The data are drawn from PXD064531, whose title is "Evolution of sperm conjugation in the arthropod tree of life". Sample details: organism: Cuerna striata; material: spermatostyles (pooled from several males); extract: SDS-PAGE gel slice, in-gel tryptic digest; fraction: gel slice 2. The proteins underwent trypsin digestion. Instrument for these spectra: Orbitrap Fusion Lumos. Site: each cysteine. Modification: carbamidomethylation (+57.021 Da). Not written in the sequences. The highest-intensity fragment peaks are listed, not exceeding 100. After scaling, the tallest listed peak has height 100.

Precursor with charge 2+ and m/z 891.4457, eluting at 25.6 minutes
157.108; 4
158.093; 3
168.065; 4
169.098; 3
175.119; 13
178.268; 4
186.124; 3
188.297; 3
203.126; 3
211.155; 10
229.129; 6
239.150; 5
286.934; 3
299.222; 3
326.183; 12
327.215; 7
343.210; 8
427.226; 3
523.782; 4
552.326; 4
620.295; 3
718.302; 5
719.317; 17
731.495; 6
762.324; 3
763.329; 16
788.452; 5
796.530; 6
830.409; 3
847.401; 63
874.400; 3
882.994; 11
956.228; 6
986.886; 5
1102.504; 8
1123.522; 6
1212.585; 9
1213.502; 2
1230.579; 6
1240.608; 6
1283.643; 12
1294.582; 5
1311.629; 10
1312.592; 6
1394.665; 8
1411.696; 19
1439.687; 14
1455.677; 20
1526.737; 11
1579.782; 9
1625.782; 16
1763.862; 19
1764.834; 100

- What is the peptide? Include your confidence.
  RVAPQQGSQCQAQPAR (99%)

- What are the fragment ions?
  157.108 -> y1-H2O+, 158.093 -> y1-NH3+, 175.119 -> y1+, 229.129 -> y2-NH3+, 239.150 -> b2-NH3+, 299.222 -> a3+, 326.183 -> y3-NH3+, 327.215 -> b3+, 343.210 -> y3+, 552.326 -> b5+, 830.409 -> y7+, 1102.504 -> y10+, 1230.579 -> y11+, 1240.608 -> b11+, 1294.582 -> b12-NH3+, 1311.629 -> b12+, 1411.696 -> a13+, 1439.687 -> b13+, 1455.677 -> y13+, 1526.737 -> y14+, 1625.782 -> y15+